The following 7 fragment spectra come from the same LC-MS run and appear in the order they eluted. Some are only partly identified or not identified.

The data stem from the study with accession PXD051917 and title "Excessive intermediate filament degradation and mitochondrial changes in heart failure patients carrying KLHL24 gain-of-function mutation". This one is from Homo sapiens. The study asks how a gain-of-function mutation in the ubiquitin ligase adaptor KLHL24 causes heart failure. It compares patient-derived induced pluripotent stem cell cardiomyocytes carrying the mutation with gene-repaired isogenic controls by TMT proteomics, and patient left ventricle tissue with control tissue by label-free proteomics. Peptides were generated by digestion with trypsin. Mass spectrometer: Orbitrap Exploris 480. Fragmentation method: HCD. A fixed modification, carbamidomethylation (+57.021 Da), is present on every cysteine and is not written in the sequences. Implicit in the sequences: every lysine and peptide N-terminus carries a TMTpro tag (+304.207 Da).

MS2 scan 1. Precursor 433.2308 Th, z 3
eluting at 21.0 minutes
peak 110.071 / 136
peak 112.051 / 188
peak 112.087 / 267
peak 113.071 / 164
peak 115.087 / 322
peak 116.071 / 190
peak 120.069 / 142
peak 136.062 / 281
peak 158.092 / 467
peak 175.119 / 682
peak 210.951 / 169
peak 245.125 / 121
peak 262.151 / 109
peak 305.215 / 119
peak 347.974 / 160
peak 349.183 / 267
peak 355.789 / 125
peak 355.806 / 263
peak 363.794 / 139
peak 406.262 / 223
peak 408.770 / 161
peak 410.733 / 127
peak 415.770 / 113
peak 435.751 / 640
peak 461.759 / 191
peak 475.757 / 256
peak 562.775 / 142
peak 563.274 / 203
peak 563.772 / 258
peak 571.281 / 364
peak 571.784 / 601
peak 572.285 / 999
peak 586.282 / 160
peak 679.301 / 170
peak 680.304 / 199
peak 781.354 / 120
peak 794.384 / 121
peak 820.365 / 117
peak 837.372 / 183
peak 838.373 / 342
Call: RGTGGSESSR (confidence 99%)
Explained intensity: 25%
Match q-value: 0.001
Precursor neutral mass: 1296.671 Da
Residues the ladder does not order: G2-T3, G4-S6
Annotated peaks:
mz,ion
175.119,y1
158.092,y1-NH3
112.087,imm(R-NH3)
349.183,y3
837.372,y9
679.301,y7
410.733,b6^2
245.125,y2-NH3
305.215,cleaved tag
262.151,y2

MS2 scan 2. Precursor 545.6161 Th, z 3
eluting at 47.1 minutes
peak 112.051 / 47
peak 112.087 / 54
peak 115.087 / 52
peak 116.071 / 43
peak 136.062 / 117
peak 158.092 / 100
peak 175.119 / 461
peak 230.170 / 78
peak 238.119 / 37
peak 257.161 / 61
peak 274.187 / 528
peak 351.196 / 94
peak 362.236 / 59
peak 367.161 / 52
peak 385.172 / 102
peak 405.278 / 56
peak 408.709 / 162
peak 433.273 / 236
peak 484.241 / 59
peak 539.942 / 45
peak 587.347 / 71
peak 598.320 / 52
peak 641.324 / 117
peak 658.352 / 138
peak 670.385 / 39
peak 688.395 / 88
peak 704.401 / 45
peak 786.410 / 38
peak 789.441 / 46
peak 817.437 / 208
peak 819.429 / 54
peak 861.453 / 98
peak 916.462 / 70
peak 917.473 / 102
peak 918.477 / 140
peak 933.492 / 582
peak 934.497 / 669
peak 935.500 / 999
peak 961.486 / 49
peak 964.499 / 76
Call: RGADDDRPSWR (confidence 90%)
Explained intensity: 17%
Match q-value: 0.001
Precursor neutral mass: 1633.826 Da
Residues the ladder does not order: R1-D4, R7-W10
Annotated peaks:
mz,ion
175.119,y1
408.709,y6^2
158.092,y1-NH3
351.196,y5^2
819.429,b5
112.087,imm(R-NH3)
539.942,precursor-NH3^3
704.401,b4

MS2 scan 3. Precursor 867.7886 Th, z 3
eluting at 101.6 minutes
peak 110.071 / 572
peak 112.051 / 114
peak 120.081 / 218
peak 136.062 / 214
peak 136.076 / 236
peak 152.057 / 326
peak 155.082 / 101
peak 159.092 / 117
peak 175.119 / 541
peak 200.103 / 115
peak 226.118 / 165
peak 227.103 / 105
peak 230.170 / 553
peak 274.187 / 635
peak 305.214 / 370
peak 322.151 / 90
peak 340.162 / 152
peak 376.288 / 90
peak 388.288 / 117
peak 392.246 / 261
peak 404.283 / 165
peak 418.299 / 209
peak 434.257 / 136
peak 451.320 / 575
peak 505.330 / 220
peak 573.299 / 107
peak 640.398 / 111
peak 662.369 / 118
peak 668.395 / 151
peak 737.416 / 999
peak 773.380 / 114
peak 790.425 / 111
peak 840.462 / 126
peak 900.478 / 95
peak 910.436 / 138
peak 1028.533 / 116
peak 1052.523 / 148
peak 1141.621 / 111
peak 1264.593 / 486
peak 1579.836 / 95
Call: EVEQFDVATHLQTAPELVDR (confidence 90%)
Explained intensity: 29%
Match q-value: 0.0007
Precursor neutral mass: 2600.344 Da
Residues the ladder does not order: V2-E3, F5-D6, V7-H10, T13-D19
Annotated peaks:
mz,ion
110.071,imm(H)
175.119,y1
305.214,cleaved tag
505.330,a2
120.081,imm(F)
1052.523,b6
434.257,b1
662.369,b3
1028.533,y9
790.425,b4
1141.621,y10
900.478,y8

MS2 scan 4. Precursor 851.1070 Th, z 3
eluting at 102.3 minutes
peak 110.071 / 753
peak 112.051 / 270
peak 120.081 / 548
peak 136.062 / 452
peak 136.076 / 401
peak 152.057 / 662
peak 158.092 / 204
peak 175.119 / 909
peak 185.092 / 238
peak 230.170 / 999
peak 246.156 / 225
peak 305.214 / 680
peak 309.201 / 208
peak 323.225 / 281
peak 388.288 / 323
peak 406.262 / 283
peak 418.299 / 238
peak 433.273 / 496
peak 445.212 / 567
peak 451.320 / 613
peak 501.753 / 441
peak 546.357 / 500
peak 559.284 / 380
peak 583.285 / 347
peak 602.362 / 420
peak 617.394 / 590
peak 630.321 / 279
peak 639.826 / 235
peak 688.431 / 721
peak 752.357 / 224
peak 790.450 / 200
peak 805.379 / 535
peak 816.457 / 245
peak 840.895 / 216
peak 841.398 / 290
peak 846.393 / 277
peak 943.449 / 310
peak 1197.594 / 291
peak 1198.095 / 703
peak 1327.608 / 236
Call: EEAENNLAAFRADVDAATLAR (confidence 60%); alternatively something unlisted (confidence 40%)
Precursor neutral mass: 2550.299 Da
Annotated peaks:
mz,ion
175.119,y1
305.214,cleaved tag
120.081,imm(F)
602.362,y6
406.262,a1
816.457,y8
246.156,y2
158.092,y1-NH3

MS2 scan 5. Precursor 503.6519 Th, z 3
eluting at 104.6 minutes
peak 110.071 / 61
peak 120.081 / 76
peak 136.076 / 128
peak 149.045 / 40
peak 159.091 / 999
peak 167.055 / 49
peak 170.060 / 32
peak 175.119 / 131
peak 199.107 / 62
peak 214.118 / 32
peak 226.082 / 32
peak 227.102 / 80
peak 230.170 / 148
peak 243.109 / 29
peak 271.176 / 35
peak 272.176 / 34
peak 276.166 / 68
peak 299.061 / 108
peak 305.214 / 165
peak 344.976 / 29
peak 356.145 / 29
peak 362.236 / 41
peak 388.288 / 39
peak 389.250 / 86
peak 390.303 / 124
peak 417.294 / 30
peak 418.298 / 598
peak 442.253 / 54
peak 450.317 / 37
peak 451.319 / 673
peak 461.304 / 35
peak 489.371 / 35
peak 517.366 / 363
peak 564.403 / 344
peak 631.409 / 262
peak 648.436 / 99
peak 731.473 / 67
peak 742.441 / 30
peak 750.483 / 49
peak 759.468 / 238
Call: LVNQWIK (confidence 99%)
Explained intensity: 72%
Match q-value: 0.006
Precursor neutral mass: 1507.934 Da
Residues the ladder does not order: none
Annotated peaks:
mz,ion
159.091,imm(W)
451.319,y1
418.298,b1
517.366,b2
564.403,y2
631.409,b3
759.468,b4
305.214,cleaved tag
390.303,a1
731.473,a4
750.483,y3
489.371,a2
214.118,internal-VN
742.441,b4-NH3
243.109,internal-NQ

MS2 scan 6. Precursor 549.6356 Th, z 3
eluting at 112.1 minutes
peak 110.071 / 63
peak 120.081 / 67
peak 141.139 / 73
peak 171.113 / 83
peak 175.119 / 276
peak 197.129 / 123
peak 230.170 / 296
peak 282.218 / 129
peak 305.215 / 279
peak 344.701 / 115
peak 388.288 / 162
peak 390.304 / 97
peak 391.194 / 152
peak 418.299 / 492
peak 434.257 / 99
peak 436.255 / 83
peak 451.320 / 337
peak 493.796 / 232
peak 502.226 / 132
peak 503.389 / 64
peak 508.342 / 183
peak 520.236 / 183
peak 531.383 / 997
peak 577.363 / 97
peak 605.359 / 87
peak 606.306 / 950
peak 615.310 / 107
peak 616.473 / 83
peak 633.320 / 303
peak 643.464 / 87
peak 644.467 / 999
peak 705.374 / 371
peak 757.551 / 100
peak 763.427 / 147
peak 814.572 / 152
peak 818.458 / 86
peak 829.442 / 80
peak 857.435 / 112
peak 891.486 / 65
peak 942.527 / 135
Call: EGDVTSGM[+15.9949]VK (confidence 90%)
Explained intensity: 25%
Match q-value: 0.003
Precursor neutral mass: 1645.885 Da
Residues the ladder does not order: G2-D3, T5-V9
Annotated peaks:
mz,ion
606.306,b3
705.374,b4
451.320,y1
305.215,cleaved tag
942.527,y6
434.257,b1

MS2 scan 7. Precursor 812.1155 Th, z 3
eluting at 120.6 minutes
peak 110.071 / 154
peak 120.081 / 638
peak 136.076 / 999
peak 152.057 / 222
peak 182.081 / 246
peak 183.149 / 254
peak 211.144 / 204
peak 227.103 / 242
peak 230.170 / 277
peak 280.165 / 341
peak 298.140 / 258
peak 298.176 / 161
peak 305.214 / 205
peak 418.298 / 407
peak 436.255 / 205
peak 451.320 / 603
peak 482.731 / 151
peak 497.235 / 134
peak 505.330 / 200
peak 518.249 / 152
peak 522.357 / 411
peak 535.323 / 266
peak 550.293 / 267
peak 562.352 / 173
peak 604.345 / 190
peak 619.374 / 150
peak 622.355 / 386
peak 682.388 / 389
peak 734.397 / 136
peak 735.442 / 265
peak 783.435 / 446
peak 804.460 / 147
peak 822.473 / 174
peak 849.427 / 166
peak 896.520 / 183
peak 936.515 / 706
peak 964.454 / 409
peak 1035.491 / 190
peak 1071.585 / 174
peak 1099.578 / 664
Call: MVSISNYPLSAALTCAK (confidence 99%)
Explained intensity: 63%
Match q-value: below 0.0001
Precursor neutral mass: 2433.325 Da
Residues the ladder does not order: P8-A12
Annotated peaks:
mz,ion
136.076,imm(Y)
936.515,b6
1099.578,b7
451.320,y1
783.435,y4
522.357,y2
682.388,y3
622.355,b3
280.165,internal-PLS-H2O
535.323,b2
735.442,b4
183.149,internal-PL-CO
436.255,b1
305.214,cleaved tag
211.144,internal-PL
505.330,y2-NH3
604.345,b3-H2O
896.520,y5
822.473,b5
1071.585,a7
298.176,internal-PLS
804.460,b5-H2O